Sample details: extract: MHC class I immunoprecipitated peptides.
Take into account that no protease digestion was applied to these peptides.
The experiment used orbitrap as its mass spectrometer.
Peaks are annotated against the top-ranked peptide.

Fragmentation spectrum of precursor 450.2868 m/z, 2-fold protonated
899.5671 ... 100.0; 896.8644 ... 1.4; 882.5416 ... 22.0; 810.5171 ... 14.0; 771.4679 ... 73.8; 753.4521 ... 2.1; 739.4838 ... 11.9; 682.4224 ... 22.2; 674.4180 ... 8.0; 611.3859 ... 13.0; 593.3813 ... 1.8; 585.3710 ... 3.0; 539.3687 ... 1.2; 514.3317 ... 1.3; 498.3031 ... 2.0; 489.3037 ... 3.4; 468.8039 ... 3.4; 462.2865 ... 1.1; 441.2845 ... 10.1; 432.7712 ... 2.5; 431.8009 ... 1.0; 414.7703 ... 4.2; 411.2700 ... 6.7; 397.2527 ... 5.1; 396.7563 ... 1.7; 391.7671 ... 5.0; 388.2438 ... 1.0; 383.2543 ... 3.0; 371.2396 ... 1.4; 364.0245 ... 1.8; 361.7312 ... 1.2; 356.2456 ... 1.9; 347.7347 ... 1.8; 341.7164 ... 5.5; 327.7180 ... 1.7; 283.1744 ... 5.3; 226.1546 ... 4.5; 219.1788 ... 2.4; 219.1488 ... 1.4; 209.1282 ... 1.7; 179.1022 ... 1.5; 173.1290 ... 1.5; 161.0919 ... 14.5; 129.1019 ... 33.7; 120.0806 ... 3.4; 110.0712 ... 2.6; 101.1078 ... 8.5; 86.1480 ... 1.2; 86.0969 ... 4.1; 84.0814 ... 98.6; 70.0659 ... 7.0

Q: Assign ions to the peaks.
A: {"899.5671": "p", "84.0814": "immonium K-17", "771.4679": "y8", "161.0919": "y2", "810.5171": "b8", "611.3859": "int(PGKKSI)", "739.4838": "b7", "441.2845": "p-18(2+)", "101.1078": "a1", "674.4180": "y7", "70.0659": "immonium P", "411.2700": "b4", "283.1744": "b3", "397.2527": "b8-17(2+)", "226.1546": "b2", "86.0969": "immonium L/I", "489.3037": "y5", "753.4521": "y8-18", "498.3031": "int(PGKKS)", "396.7563": "b8-18(2+)", "209.1282": "b2-17", "539.3687": "b5", "361.7312": "b7-17(2+)"}

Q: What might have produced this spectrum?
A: KPGKKSIAA
Probability correct: 99%

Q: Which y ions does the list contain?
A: y2, y5, y7 and y8.